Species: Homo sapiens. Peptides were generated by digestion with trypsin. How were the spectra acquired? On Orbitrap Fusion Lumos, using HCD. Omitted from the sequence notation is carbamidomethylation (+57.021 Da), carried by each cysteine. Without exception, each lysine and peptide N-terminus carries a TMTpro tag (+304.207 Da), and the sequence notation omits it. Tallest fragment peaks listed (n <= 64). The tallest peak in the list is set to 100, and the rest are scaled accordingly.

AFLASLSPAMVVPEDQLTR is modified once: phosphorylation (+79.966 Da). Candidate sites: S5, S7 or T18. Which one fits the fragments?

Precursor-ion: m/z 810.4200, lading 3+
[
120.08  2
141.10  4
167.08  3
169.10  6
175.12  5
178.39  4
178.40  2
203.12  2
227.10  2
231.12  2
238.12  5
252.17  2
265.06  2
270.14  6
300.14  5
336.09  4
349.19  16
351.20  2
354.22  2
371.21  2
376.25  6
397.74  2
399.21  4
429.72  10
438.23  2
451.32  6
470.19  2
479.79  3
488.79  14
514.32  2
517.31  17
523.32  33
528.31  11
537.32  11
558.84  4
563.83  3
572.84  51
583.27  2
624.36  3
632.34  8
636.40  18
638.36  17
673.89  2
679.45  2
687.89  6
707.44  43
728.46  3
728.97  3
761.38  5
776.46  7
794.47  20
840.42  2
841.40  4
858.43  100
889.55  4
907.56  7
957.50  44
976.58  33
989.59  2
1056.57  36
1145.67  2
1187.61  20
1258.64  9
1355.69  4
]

Assigned site S7: AFLASLS(ph)PAMVVPEDQLTR. S7 accounts for b5+ at 794.47 and b6+ at 907.56, which S5 cannot do. y7+ at 858.43, y8+ at 957.50 and y9+ at 1056.57: consistent with S7, not with T18.

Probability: 99%
Ion assignments:
175.12 y1+
517.31 y4+
632.34 y5+
761.38 y6+
858.43 y7+
429.72 y7++
957.50 y8+
1056.57 y9+
1187.61 y10+
1258.64 y11+
1355.69 y12+
376.25 b1+
523.32 b2+
636.40 b3+
707.44 b4+
794.47 b5+
907.56 b6+
840.42 y7-H2O+
841.40 y7-NH3+
776.46 b5-H2O+
889.55 b6-H2O+
976.58 b7-H3PO4+
679.45 a4+
141.10 PA-CO internal
169.10 PA internal
203.12 MV-CO internal
227.10 PE internal
231.12 MV internal
265.06 S(ph)P internal
300.14 PAM internal
336.09 S(ph)PA internal
399.21 PAMV internal
470.19 PEDQ internal
583.27 PEDQL internal
120.08 imm. F